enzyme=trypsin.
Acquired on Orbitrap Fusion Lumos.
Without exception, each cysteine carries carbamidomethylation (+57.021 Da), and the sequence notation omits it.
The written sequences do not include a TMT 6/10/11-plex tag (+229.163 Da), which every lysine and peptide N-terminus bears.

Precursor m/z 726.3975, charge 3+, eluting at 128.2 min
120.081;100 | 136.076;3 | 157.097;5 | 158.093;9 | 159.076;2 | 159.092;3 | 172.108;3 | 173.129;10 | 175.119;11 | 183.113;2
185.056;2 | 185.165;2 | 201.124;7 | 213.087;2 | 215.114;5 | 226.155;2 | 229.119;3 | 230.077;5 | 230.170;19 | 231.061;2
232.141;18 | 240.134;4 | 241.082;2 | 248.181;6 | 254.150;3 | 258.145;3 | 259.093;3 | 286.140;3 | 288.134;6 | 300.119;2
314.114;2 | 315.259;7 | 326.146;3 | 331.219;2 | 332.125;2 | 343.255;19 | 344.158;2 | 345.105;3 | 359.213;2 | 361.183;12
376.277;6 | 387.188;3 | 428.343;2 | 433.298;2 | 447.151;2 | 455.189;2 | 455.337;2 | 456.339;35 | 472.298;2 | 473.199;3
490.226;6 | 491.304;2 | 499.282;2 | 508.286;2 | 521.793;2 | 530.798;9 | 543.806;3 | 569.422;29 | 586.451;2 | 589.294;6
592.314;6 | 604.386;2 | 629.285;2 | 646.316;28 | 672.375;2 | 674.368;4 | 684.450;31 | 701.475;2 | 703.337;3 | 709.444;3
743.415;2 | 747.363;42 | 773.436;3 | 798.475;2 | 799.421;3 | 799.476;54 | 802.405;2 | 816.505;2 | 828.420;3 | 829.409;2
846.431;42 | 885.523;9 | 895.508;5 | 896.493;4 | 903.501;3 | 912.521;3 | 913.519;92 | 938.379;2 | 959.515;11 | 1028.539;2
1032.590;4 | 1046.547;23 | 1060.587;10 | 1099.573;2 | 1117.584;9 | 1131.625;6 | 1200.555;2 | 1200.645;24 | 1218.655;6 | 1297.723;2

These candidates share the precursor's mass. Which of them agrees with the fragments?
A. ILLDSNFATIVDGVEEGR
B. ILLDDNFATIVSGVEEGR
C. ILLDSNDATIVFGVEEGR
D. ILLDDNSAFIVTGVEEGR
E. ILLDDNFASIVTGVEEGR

It is E, ILLDDNFASIVTGVEEGR.

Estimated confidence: very high, 99%
Interpreted peaks:
120.081	immonium F
157.097	GV internal
158.093	y1-NH3
159.076	AS internal
173.129	SI-CO internal
175.119	y1
183.113	SI-H2O internal
201.124	SI internal
215.114	y2-NH3
229.119	LD internal
230.077	DN internal
230.170	tag ion
231.061	DD internal
232.141	y2
240.134	VTG-H2O internal
241.082	EE-H2O internal
258.145	VTG internal
259.093	EE internal
286.140	GVE internal
315.259	a1
343.255	b1
344.158	y3-NH3
345.105	DDN internal
361.183	y3
387.188	TGVE internal
428.343	a2
456.339	b2
473.199	y4-NH3
490.226	y4
569.422	b3
589.294	y5
629.285	y6-NH3
646.316	y6
684.450	b4
747.363	y7
799.476	b5
828.420	y8-H2O
829.409	y8-NH3
846.431	y8
885.523	a6
895.508	b6-H2O
896.493	b6-NH3
913.519	b6
959.515	y9
1028.539	y10-H2O
1032.590	a7
1046.547	y10
1060.587	b7
1099.573	y11-H2O
1117.584	y11
1131.625	b8
1200.645	b9-H2O
1218.655	b9